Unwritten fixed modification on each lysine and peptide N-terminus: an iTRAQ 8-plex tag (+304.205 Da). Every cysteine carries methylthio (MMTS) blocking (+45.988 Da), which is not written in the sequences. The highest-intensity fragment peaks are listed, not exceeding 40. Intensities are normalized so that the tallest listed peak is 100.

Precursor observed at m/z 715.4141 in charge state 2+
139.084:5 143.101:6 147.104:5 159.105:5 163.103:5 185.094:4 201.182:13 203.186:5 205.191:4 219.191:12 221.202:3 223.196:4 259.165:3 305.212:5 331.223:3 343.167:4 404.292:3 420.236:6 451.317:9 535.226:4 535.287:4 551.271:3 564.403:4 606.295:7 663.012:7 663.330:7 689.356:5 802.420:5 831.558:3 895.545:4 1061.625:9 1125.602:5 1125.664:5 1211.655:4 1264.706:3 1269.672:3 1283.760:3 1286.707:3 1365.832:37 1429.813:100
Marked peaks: {"whole tag": 305.212, "b1+": 420.236, "y1+": 451.317, "y2+": 564.403, "b3+": 606.295, "b5-CH4SO+": 802.420, "y5-CH4SO+": 831.558, "y5+": 895.545, "precursor+": 1429.813}
Call: DDAM(ox)LLK 0.90
Calculated mass: 1428.8108 Da; Precursor error: +2.0 ppm; Bonds covered: 5 of 6

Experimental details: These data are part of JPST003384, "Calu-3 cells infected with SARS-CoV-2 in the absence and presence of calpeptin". This sample is of Homo sapiens origin. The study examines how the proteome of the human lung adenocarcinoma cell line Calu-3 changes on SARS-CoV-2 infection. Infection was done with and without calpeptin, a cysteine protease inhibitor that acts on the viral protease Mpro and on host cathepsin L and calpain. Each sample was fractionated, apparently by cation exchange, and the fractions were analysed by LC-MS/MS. The protease used was trypsin. The instrument in this experiment was TripleTOF 5600.